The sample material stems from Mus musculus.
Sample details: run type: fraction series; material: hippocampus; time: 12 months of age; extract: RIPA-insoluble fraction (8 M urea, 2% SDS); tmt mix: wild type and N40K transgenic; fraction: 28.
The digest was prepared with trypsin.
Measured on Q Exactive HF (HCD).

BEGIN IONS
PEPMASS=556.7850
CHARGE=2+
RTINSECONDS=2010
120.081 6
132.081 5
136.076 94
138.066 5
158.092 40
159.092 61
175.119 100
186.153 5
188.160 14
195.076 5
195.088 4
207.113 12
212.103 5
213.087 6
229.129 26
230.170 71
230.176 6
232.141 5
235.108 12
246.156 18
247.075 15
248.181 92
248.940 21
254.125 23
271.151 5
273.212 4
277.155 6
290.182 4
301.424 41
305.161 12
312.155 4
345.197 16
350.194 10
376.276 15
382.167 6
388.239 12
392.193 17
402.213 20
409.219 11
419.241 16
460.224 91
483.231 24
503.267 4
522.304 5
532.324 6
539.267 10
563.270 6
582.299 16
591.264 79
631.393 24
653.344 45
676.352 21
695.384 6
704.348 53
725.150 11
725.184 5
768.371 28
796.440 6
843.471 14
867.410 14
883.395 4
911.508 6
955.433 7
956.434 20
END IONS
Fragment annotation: 175.119 y1; 246.156 y2; 409.219 y3; 522.304 y4; 653.344 y5; 768.371 y6; 345.197 b1; 460.224 b2; 591.264 b3; 704.348 b4; 867.410 b5; 158.092 y1-NH3; 229.129 y2-NH3; 392.193 y3-NH3; 563.270 a3; 676.352 a4; 207.113 int YA-CO; 235.108 int YA; 247.075 int DM; 277.155 int LY; 136.076 immonium Y; 230.170 tag ion
Call: [+229.1629]-DDMLYAR - 99%
Mods: a TMT 6/10/11-plex tag on the N-terminus; Calculated mass: 1111.5535 Da; Precursor mass error: +1.8 ppm; Matched intensity: 58%; Bonds covered: 6 of 6; Protein match: Ras/Rap GTPase-activating protein SynGAP (Syngap1, F6SEU4); Position in protein: 287-293; Neutral mass: 1111.555 Da; Termini: one end was not made by the enzyme; Order taken from the database: none